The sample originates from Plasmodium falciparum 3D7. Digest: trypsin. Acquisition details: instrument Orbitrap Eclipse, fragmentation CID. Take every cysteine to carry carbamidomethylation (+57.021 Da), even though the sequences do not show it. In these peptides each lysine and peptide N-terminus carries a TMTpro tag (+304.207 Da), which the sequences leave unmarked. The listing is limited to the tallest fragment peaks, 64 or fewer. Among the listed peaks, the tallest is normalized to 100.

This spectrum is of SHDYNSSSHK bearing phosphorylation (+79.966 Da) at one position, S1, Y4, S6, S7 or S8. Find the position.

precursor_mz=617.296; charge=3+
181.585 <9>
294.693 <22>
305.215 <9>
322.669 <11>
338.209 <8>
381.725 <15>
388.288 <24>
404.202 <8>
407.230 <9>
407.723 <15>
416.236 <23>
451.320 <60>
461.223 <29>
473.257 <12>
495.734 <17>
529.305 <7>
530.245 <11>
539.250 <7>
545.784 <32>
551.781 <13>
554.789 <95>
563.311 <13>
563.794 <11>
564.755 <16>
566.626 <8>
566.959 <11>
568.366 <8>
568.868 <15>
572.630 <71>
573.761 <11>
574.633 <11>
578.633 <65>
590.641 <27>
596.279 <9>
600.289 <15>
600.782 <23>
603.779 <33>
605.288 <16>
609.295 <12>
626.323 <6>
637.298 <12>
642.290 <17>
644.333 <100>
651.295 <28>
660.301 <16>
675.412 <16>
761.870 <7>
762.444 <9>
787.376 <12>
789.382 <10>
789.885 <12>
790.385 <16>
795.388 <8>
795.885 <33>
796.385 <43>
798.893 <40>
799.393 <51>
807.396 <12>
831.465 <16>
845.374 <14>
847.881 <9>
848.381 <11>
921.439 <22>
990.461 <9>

Localized to S6: SHDYNS[Phospho]SSHK. S6 accounts for y4++ at 381.725 and y4 at 762.444, which S7 cannot do. Agreement with b5++ at 461.223, b4 at 807.396 and b5 at 921.439 is found for S6 but not for Y4. The site that agrees with y4++ at 381.725, y3 at 675.412 and y4 at 762.444 is S6 and not S8.

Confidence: firm
Labelled peaks:
| m/z | ion |
|---|---|
| 294.693 | y2++ |
| 305.215 | whole tag |
| 322.669 | b3++ |
| 338.209 | y3++ |
| 381.725 | y4++ |
| 404.202 | b4++ |
| 416.236 | y5-H3PO4++ |
| 451.320 | y1 |
| 461.223 | b5++ |
| 473.257 | y6-H3PO4++ |
| 495.734 | b6-H3PO4++ |
| 529.305 | b2 |
| 539.250 | b7-H3PO4++ |
| 554.789 | y7-H3PO4++ |
| 603.779 | y7++ |
| 626.323 | b3-H2O |
| 644.333 | b3 |
| 651.295 | b9-H3PO4++ |
| 675.412 | y3 |
| 762.444 | y4 |
| 789.382 | b4-H2O |
| 807.396 | b4 |
| 831.465 | y5-H3PO4 |
| 921.439 | b5 |
| 990.461 | b6-H3PO4 |